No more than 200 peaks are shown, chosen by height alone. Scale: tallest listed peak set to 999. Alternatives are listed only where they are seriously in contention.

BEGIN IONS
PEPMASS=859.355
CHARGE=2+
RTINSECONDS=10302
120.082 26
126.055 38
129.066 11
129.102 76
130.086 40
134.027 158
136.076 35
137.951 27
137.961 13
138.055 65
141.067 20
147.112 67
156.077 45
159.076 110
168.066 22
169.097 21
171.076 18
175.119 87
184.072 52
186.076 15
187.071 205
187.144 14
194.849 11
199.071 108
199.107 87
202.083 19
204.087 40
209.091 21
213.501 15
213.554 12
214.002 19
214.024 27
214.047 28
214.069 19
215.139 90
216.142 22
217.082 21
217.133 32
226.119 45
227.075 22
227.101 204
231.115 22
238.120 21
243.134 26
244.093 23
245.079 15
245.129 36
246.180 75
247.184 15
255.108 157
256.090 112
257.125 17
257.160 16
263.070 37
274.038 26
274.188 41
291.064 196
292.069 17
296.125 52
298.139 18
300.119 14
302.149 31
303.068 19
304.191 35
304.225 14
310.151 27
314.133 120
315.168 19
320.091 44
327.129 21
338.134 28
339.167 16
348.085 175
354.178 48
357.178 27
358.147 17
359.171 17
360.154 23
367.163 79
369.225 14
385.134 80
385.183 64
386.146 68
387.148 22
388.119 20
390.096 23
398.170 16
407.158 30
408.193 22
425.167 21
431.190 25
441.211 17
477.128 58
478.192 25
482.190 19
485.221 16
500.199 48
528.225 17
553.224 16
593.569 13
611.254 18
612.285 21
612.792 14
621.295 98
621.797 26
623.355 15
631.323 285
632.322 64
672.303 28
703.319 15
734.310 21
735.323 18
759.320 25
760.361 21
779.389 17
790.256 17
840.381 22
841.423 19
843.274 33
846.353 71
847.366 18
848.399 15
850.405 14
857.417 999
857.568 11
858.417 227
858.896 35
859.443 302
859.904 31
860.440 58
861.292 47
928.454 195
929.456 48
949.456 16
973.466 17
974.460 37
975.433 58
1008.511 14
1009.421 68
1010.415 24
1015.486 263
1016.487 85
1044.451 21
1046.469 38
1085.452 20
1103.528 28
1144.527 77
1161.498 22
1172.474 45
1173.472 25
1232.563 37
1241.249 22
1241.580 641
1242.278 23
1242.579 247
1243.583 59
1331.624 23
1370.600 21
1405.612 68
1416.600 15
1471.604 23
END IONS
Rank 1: DAC[Carboxymethyl]EPESAPEPC[Carboxymethyl]VVR
Confidence: high, 99%
Bond coverage: 11 of 14 | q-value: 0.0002 | Protein: Bassoon presynaptic cytomatrix protein (BSN, F6T4B8) | Residues: 2569-2583
Peak identities: 159.076 [a2] | 169.097 [int. AP] | 175.119 [y1] | 187.071 [b2] | 199.071 [int. ES-H2O] | 199.107 [int. EP-CO] | 209.091 [int. EP-H2O] | 217.082 [int. ES] | 227.101 [int. EP] | 257.160 [y2-NH3] | 263.070 [int. C[Carboxymethyl]E-CO] | 274.188 [y2] | 291.064 [int. C[Carboxymethyl]E] | 292.069 [int. C[Carboxymethyl]E isotope] | 296.125 [int. PES-H2O] | 298.139 [int. APE] | 314.133 [int. PES] | 320.091 [a3] | 348.085 [b3] | 388.119 [int. C[Carboxymethyl]EP] | 477.128 [b4] | 612.285 [y11-H2O²⁺] | 612.792 [y11-H2O²⁺ isotope] | 621.295 [y11²⁺] | 621.797 [y11²⁺ isotope] | 631.323 [y5] | 632.322 [y5 isotope] | 760.361 [y6] | 790.256 [b7] | 843.274 [b8-H2O] | 857.417 [y7] | 858.417 [y7 isotope] | 861.292 [b8] | 928.454 [y8] | 929.456 [y8 isotope] | 1015.486 [y9] | 1016.487 [y9 isotope] | 1144.527 [y10] | 1241.580 [y11] | 1242.579 [y11 isotope] | 1243.583 [y11 2nd isotope]

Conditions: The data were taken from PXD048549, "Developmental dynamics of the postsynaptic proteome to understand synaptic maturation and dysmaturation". Species in the dataset: Callithrix jacchus and Mus musculus. Experimental condition: health: normal; time: adult; extract: postsynaptic density fraction. The digesting enzyme was trypsin. Peptides were fragmented with HCD and the spectra were recorded on Q Exactive HF-X.